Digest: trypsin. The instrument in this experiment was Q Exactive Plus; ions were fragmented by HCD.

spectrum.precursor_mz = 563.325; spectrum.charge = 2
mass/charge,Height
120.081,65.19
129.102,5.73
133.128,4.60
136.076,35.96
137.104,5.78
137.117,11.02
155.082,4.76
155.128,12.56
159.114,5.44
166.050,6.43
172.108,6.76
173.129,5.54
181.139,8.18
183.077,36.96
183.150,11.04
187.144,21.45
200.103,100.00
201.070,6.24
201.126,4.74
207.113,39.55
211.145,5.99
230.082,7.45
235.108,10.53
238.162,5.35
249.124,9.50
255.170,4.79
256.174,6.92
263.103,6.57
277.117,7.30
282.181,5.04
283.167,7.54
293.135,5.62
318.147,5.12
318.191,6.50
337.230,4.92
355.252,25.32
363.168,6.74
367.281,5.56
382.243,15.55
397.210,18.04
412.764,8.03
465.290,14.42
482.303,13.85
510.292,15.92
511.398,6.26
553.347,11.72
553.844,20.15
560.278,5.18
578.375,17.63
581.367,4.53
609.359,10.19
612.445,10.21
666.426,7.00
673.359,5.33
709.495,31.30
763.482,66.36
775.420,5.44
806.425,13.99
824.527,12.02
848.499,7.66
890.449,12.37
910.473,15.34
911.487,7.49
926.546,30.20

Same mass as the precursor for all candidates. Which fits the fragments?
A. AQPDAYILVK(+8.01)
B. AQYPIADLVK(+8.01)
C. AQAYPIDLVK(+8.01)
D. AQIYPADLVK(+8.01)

Choice B, AQYPIADLVK(+8.01).

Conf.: high
Labelled peaks:
155.128	y1
367.281	y3
482.303	y4
553.347	y5
666.426	y6
763.482	y7
382.243	y7^2
926.546	y8
200.103	b2
363.168	b3
137.117	y1-H2O
183.077	b2-NH3
172.108	a2
282.181	int PIA
397.210	int PIAD
510.292	int PIADL
609.359	int PIADLV
136.076	Y immonium